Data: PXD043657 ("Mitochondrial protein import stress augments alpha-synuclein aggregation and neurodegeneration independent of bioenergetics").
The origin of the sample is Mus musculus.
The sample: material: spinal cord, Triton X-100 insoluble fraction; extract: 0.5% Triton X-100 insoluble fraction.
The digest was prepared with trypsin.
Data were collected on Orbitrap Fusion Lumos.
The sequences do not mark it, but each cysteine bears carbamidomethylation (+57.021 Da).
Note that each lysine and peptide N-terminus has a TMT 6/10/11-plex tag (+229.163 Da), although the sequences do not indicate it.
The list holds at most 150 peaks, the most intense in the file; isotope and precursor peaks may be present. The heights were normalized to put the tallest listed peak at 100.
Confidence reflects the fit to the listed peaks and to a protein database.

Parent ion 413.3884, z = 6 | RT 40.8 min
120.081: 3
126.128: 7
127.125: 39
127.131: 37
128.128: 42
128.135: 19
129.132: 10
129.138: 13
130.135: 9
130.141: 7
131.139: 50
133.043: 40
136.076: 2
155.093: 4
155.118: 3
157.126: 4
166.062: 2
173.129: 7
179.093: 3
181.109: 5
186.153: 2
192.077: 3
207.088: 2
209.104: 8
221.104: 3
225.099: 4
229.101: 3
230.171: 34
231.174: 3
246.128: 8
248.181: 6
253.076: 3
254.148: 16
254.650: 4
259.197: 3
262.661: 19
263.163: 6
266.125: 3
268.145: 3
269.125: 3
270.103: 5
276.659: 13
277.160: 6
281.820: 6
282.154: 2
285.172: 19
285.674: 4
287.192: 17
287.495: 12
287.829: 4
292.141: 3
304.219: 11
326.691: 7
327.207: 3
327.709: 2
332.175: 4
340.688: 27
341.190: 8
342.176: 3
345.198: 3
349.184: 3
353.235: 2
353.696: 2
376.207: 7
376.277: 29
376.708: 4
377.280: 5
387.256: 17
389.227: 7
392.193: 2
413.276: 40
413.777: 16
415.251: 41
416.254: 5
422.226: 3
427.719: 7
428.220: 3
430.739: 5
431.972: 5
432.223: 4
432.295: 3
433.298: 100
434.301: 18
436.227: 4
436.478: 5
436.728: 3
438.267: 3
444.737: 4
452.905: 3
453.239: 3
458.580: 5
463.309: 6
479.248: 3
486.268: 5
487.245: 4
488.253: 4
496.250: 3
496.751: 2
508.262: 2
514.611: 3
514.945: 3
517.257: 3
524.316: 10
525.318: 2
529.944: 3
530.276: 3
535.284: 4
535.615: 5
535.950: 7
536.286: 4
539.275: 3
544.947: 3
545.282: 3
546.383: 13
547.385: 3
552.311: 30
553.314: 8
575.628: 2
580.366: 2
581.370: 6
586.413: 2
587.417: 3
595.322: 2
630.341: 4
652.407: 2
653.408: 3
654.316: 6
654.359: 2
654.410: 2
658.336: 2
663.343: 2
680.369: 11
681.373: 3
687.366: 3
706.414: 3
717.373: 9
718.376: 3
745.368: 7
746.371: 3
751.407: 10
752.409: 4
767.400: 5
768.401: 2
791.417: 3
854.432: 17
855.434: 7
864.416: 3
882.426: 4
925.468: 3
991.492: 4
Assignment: GQHQAHSLERVCHCLGK [0.99]
Modifications: only the fixed ones | Molecular formula: C98[13C]8H173N33[15N]2O29S2 | Backbone bonds with an ion: 13 of 16 | Organism: Mus musculus | Neutral mass: 2474.287 Da | Residues whose order the peaks leave open: L8-R10, V11-C12
Explained peaks:
m/z 126.128: tag reporter
m/z 127.125: tag reporter
m/z 127.131: tag reporter
m/z 128.128: tag reporter
m/z 128.135: tag reporter
m/z 129.132: tag reporter
m/z 129.138: tag reporter
m/z 130.135: tag reporter
m/z 130.141: tag reporter
m/z 131.139: tag reporter
m/z 133.043: immonium C(cam)
m/z 181.109: internal AH-CO
m/z 207.088: internal HS-H2O
m/z 209.104: internal AH
m/z 225.099: internal HS
m/z 230.171: tag ion
m/z 231.174: tag ion isotope
m/z 259.197: a1
m/z 266.125: internal QH
m/z 268.145: b3-NH3(2+)
m/z 276.659: b3(2+)
m/z 277.160: b3(2+) isotope
m/z 287.192: b1
m/z 332.175: b4-NH3(2+)
m/z 340.688: b4(2+)
m/z 341.190: b4(2+) isotope
m/z 345.198: y4-NH3(2+)
m/z 376.207: b5(2+)
m/z 376.277: y1
m/z 376.708: b5(2+) isotope
m/z 377.280: y1 isotope
m/z 387.256: a2
m/z 415.251: b2
m/z 416.254: b2 isotope
m/z 433.298: y2
m/z 434.301: y2 isotope
m/z 436.227: b6-NH3(2+)
m/z 436.728: b6-NH3(2+) isotope
m/z 444.737: b6(2+)
m/z 458.580: b10(3+)
m/z 479.248: b7-H2O(2+)
m/z 486.268: internal SLER
m/z 488.253: b7(2+)
m/z 524.316: a3
m/z 525.318: a3 isotope
m/z 529.944: y11(3+)
m/z 530.276: y11(3+) isotope
m/z 535.284: b3-NH3
m/z 544.947: b12(3+)
m/z 545.282: b12(3+) isotope
m/z 546.383: y3
m/z 547.385: y3 isotope
m/z 552.311: b3
m/z 553.314: b3 isotope
m/z 663.343: b4-NH3
m/z 680.369: b4
m/z 681.373: b4 isotope
m/z 687.366: b10(2+)
m/z 706.414: y4
m/z 751.407: b5
m/z 752.409: b5 isotope
m/z 854.432: y12-NH3(2+)